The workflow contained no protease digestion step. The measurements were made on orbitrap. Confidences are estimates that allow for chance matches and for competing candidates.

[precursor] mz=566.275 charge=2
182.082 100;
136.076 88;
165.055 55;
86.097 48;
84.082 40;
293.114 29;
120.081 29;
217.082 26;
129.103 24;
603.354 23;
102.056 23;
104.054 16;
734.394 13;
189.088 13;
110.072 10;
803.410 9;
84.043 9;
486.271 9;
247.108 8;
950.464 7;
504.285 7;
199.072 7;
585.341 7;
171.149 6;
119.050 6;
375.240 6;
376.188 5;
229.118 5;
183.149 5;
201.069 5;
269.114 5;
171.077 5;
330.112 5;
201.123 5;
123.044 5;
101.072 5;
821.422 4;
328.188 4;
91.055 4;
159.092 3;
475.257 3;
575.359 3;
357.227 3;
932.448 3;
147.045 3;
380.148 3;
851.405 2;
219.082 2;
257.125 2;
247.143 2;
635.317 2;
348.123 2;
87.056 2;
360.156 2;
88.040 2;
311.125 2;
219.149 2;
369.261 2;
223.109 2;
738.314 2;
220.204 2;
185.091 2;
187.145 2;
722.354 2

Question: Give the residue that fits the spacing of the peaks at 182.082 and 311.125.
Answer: Difference 129.043, in line with glutamate (E) (residue mass 129.043).

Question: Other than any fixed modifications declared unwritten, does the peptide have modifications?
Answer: Nope.

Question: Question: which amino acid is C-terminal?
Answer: That is tyrosine (Y).

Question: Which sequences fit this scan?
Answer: KFVEVMSEY (confident)

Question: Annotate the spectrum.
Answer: 84.082 = K-NH3 immonium | 102.056 = E immonium | 104.054 = M immonium | 120.081 = F immonium | 136.076 = Y immonium | 182.082 = y1 | 189.088 = internal SE-CO | 199.072 = internal SE-H2O | 201.069 = internal MS-H2O | 201.123 = internal VE-CO | 217.082 = internal SE | 219.082 = internal MS | 219.149 = internal FV-CO | 229.118 = internal VE | 247.143 = internal FV | 293.114 = y2-H2O | 311.125 = y2 | 328.188 = internal VEV | 330.112 = internal MSE-H2O | 348.123 = internal MSE | 357.227 = b3-H2O | 375.240 = b3 | 376.188 = internal FVE | 380.148 = y3-H2O | 475.257 = internal FVEV | 486.271 = b4-H2O | 504.285 = b4 | 575.359 = a5 | 585.341 = b5-H2O | 603.354 = b5 | 734.394 = b6 | 803.410 = b7-H2O | 821.422 = b7 | 932.448 = b8-H2O | 950.464 = b8